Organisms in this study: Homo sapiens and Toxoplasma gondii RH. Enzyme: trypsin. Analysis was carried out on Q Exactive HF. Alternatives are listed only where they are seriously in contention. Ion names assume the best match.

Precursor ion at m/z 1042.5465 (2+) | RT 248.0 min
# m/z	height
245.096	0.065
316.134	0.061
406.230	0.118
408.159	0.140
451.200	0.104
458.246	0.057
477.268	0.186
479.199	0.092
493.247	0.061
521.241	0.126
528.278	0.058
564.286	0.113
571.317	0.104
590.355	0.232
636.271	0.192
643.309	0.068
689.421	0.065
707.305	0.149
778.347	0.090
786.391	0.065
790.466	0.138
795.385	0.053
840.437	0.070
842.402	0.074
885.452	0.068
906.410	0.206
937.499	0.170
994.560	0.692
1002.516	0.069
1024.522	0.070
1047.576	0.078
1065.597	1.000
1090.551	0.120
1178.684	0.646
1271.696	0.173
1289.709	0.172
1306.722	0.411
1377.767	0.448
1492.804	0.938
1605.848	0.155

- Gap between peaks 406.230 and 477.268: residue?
  The gap amounts to 71.038; the matching residue is alanine (A) at residue mass 71.037.

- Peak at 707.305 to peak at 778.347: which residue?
  Here the gap is 71.042, a match for alanine (A) with its residue mass of 71.037.

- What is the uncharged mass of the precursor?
  Multiplying (m/z − 1.00728) by 2 gives a neutral mass of 2083.078 Da.

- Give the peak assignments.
  245.10 = internal PM[+15.9949]; 316.13 = b3; 406.23 = y4; 408.16 = internal PM[+15.9949]Y; 451.20 = a4; 477.27 = y5; 479.20 = b4; 521.24 = internal PM[+15.9949]YL; 590.36 = y6; 636.27 = internal PM[+15.9949]YLD; 643.31 = b6-CH4SO; 689.42 = y7; 707.31 = b6; 778.35 = b7; 790.47 = y8; 842.40 = b8-CH4SO; 906.41 = b8; 994.56 = y10; 1047.58 = y11-H2O; 1065.60 = y11; 1178.68 = y12; 1289.71 = y13-NH3; 1377.77 = y14; 1492.80 = y15

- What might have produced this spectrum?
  {"APM[+15.9949]YLDAQIAGFTVLATSAK": "high, 99%"}

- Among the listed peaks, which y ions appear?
  y4, y5, y6, y7, y8, y10, y11, y12, y14 and y15.

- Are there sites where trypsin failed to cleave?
  None were missed.

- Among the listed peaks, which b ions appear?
  b3, b4, b6, b7 and b8.

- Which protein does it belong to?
  Anonymous antigen-1 (TGVEG_312630, A0A125YHE8, Toxoplasma gondii), residues 766 to 785; the same sequence is also encoded elsewhere (other genes: 1).